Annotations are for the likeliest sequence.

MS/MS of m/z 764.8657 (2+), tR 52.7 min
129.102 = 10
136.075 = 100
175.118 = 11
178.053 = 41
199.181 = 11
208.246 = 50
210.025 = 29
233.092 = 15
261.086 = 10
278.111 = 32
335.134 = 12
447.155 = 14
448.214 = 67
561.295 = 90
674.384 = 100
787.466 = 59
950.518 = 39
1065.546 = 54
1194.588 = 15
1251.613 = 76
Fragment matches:
ion	m/z
y_4	448.214
y_5 +L	561.295
y_6 +I	674.384
y_7 +L	787.466
y_8 +Y	950.518
y_9 +D	1065.546
y_10 +E	1194.588
y_11 +G	1251.613
b_2 +YN	278.111
b_3 +G	335.134
b_2-NH3	261.086
b_4-NH3	447.155
Y immonium	136.075
ID: YNGEDYLILSARD (almost certain)
Mods: none | Monoisotopic mass: 1527.7205 Da | Mass error: -2.4 ppm | Bonds covered: 8 of 12 | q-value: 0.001 | Source protein: Co-chaperonin GroES (groES, A0A9R0U660) | Position in protein: 79-91 | Cleavage: one end was not made by the enzyme | Order not shown by the fragments: Y1-N2, S10-D13

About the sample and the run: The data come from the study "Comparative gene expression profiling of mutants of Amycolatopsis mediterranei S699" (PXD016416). Species sampled: Amycolatopsis mediterranei S699. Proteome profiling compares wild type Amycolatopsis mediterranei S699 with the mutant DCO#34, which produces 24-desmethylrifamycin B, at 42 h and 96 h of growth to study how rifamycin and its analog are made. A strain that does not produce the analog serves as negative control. Experimental condition: material: cells. Proteins were digested with trypsin. The measurements were made on Q Exactive.